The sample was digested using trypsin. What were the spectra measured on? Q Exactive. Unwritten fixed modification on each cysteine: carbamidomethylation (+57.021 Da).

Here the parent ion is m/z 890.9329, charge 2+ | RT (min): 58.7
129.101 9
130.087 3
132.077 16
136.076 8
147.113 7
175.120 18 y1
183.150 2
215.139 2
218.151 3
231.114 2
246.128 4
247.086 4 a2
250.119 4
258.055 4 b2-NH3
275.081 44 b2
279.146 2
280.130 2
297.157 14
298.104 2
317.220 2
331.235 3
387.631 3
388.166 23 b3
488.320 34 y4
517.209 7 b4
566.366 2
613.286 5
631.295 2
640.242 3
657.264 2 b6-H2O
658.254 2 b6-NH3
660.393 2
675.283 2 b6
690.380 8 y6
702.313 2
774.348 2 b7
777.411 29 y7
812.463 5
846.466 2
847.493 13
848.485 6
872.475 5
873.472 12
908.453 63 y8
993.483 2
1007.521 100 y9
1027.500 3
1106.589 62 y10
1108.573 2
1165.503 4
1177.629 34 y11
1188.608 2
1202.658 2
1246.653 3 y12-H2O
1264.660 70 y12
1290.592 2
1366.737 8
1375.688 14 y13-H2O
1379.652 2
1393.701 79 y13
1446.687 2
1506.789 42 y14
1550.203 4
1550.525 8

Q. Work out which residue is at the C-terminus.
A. Arginine, written R.

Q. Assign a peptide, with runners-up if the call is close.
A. NCIESAVVMSSDSIIR
Reliability: 99%

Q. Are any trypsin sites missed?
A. No, none.

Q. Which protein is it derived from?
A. Fused response regulator of ato opeon, in two-component system with AtoS: response regulator sigma54 interaction protein (atoC, A0A0B7GZQ0, Treponema phagedenis), residues 365 to 380.

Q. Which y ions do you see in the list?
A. y1, y4, y6, y7, y8, y9, y10, y11, y12, y13 and y14.